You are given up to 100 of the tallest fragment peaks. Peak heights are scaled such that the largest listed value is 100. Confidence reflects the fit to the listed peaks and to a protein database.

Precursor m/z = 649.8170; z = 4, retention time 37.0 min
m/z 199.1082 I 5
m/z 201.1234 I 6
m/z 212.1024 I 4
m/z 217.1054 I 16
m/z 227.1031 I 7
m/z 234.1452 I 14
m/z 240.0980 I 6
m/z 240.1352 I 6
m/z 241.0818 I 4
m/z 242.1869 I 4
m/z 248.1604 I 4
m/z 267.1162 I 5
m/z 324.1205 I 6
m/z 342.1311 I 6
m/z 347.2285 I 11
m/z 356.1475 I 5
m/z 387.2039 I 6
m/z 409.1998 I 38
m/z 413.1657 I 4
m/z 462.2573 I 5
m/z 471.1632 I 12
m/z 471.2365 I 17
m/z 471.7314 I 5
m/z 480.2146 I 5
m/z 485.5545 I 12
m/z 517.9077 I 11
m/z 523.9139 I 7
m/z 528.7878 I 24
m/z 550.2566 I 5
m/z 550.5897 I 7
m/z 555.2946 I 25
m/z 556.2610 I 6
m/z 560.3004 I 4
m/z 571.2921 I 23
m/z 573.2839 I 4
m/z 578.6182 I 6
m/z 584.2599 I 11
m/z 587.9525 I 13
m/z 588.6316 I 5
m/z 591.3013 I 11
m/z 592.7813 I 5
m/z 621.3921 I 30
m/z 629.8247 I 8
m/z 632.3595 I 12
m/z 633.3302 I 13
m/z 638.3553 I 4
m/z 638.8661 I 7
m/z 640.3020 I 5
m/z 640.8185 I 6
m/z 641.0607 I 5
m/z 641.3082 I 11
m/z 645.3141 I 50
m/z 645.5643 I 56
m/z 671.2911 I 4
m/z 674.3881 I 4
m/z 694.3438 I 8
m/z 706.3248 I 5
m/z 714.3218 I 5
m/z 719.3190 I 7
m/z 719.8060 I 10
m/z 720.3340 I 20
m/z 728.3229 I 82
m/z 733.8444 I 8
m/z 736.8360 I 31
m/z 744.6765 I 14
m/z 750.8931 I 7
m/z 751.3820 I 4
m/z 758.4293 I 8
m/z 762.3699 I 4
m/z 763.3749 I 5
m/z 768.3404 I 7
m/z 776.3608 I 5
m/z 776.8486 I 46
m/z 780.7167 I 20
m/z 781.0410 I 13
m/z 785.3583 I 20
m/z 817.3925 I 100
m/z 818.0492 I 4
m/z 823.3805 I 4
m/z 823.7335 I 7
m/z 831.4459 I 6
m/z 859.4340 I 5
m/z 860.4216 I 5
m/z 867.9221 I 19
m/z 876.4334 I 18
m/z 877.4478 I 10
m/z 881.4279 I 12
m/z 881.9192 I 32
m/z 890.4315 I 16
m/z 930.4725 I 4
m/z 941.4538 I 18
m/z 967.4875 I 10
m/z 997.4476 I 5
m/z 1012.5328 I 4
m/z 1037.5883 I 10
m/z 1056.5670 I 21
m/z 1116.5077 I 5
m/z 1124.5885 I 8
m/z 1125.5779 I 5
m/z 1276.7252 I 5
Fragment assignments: internal EP-CO (199.1082) | internal LS (201.1234) | internal EP (227.1031) | y2+ (234.1452) | b2-NH3+ (240.0980) | y3+ (347.2285) | internal PEE (356.1475) | y7++ (409.1998) | y4+ (462.2573) | b13+++ (523.9139) | b14+++ (556.2610) | y5-H2O+ (573.2839) | internal PEEDL (584.2599) | y5+ (591.3013) | parent-H2O++++ (645.3141) | parent-NH3++++ (645.5643) | internal PEEDLS (671.2911) | y6+ (720.3340) | b12-NH3++ (728.3229) | b12++ (736.8360) | b13-H2O++ (776.3608) | b13-NH3++ (776.8486) | y20+++ (780.7167) | b13++ (785.3583) | y7+ (817.3925) | b15-H2O++ (881.4279) | b15-NH3++ (881.9192) | b15++ (890.4315) | y8+ (930.4725) | b19-H2O++ (1116.5077) | y10+ (1124.5885)
Sequence: QQENMQRQSRGEPPLPEEDLSK
Est. probability: 0.90
Could also be: nothing close
Calculated monoisotopic mass: 2595.2347 Da
Intensity explained: 52%
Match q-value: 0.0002
Source protein: Eukaryotic translation initiation factor 3 subunit H (Eif3h, Q91WK2)
Organism: Mus musculus
Stretches of unproven order: E3-E12, S21-K22

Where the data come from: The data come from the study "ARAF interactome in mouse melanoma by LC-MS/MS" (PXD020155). Species sampled: Mus musculus. Recorded for this sample: strain: NRAS-mutated mouse melanoma cells; material: cultured melanoma cells; medium: HAM F-12 with 10% fetal bovine serum; extract: anti-ARAF immunoprecipitation, on-bead tryptic digest. Digest: trypsin. These are HCD spectra acquired on Q Exactive HF-X.